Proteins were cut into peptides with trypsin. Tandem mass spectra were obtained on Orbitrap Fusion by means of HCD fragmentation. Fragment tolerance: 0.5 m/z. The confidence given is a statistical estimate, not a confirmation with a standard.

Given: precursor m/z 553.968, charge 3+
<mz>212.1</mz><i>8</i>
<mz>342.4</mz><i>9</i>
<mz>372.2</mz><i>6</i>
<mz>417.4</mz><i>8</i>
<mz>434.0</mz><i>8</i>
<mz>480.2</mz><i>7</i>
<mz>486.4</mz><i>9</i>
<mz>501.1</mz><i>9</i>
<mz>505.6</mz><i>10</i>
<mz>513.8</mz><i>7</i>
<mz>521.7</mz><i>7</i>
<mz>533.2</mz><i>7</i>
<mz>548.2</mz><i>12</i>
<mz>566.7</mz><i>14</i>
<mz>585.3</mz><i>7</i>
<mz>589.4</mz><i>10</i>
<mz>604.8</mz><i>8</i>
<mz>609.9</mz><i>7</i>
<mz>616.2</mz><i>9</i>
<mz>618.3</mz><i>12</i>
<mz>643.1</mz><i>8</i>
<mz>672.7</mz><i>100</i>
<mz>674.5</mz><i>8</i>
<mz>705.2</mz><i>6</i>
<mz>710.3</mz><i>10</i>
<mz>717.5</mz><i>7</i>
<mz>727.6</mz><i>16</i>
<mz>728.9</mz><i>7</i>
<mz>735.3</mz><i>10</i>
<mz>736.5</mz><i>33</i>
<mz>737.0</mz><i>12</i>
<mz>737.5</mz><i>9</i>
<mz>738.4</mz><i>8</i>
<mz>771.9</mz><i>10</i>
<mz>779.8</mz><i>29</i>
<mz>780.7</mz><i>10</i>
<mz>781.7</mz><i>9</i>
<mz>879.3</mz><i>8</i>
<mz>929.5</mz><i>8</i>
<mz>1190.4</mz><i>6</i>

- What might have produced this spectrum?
  1. TSQLVRDELDSLGVK 99%

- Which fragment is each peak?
  y12++ = 672.7 | y13++ = 736.5 | y14++ = 779.8 | y13-H2O++ = 727.6 | y10++ = 566.7 | y6+ = 618.3 | prec-H2O+++ = 548.2 | y5-NH3+ = 486.4 | y11++ = 616.2 | b8+ = 929.5 | b9++ = 521.7